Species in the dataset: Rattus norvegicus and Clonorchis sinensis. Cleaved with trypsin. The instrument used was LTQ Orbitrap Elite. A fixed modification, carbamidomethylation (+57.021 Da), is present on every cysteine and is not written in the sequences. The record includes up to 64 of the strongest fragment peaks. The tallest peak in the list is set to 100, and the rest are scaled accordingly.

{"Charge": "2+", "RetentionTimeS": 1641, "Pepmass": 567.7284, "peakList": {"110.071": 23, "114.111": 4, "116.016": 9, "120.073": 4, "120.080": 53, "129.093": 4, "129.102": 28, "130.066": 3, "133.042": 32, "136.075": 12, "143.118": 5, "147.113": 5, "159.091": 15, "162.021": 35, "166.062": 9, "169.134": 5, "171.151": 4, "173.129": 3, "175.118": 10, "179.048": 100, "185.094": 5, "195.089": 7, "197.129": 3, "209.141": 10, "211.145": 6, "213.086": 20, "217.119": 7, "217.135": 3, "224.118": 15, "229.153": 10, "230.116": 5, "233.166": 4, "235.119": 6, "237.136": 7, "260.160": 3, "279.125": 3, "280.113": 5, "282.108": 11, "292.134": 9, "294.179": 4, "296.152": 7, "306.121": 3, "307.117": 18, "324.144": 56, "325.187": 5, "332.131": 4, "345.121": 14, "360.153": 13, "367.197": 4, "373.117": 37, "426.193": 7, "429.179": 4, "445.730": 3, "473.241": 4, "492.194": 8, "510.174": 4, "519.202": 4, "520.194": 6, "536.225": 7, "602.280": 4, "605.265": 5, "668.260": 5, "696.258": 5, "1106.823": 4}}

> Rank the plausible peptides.
1. WHPDCFLC	0.98

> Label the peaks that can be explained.
- 179.048: y1
- 292.134: y2
- 324.144: b2
- 536.225: b4
- 696.258: b5
- 296.152: a2
- 668.260: a5
- 373.117: internal PDC
- 510.174: internal HPDC
- 110.071: imm. H
- 120.080: imm. F
- 133.042: imm. C(cam)
- 159.091: imm. W

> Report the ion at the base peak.
Peak at m/z 179.048, assigned y1: the last residue (C), charge 1+.